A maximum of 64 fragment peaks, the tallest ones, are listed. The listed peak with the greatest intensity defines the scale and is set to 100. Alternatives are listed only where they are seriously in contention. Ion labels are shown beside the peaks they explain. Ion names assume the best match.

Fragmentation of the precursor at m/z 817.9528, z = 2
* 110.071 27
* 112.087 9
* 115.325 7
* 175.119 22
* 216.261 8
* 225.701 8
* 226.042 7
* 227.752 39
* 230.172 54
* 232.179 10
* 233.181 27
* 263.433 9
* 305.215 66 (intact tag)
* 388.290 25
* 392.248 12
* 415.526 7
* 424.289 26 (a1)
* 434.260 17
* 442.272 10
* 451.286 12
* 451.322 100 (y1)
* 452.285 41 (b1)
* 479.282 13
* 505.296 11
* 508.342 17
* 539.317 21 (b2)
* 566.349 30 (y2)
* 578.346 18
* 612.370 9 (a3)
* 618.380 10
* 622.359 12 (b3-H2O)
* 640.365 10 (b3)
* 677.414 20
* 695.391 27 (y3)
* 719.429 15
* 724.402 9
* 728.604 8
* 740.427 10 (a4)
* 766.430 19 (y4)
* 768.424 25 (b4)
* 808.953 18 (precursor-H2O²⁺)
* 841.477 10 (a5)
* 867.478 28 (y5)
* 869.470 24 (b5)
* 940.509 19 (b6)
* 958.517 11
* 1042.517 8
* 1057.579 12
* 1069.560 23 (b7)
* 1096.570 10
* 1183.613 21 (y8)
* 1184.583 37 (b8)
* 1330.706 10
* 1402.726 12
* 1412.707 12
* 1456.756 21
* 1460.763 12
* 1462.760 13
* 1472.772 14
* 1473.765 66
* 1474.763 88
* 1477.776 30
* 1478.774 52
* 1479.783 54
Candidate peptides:
#1 (tmtpro)-FSTQTAEDK(tmtpro), 0.99
Modifications: a TMTpro tag on the N-terminus and a TMTpro tag on K9; Molecular formula: C59[13C]14H117N13[15N]4O24; Theoretical neutral mass: 1633.8808 Da; Share of listed intensity explained: 40%; Species: Homo sapiens; Specificity: one end was not made by the enzyme; Order not shown by the fragments: none

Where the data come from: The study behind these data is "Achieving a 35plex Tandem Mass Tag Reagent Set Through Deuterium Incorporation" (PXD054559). In terms of species, the sample is from Homo sapiens. The sample: material: cells. The peptides result from digestion with trypsin. Fragmentation type: HCD.